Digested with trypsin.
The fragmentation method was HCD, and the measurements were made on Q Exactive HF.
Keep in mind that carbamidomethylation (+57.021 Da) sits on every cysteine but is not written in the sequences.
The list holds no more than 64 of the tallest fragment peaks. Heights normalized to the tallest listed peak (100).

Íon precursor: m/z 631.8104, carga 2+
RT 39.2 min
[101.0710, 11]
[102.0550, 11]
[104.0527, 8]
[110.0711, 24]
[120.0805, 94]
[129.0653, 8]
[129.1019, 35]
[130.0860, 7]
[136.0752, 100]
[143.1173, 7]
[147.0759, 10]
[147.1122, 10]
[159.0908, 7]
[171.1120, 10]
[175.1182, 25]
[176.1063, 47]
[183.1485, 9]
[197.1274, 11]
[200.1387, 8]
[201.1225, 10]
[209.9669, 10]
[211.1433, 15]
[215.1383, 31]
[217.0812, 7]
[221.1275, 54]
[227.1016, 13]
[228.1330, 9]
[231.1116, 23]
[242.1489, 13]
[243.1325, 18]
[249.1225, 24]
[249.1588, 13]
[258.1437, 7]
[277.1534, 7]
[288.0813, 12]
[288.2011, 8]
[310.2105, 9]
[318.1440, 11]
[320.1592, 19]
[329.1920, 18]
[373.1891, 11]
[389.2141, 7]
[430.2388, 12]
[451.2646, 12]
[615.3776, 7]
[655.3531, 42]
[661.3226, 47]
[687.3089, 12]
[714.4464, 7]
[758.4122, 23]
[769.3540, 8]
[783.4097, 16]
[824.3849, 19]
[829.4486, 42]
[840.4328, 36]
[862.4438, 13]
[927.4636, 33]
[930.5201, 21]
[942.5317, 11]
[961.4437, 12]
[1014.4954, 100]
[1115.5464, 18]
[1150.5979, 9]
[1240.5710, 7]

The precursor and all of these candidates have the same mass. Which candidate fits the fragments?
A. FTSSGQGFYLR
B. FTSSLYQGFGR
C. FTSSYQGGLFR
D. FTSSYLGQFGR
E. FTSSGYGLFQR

A. Matched b and y ions per candidate: 10 for A, 6 for B, 6 for C, 6 for D and 7 for E.

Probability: 99%
Fragment matches: 175.1182: y1, 288.2011: y2, 451.2646: y3, 655.3531: y5, 783.4097: y6, 840.4328: y7, 927.4636: y8, 1014.4954: y9, 1115.5464: y10, 249.1225: b2, 231.1116: b2-H2O, 318.1440: b3-H2O, 221.1275: a2, 249.1588: internal-YL-CO, 277.1534: internal-YL, 101.0710: Imm-Q, 120.0805: Imm-F, 136.0752: Imm-Y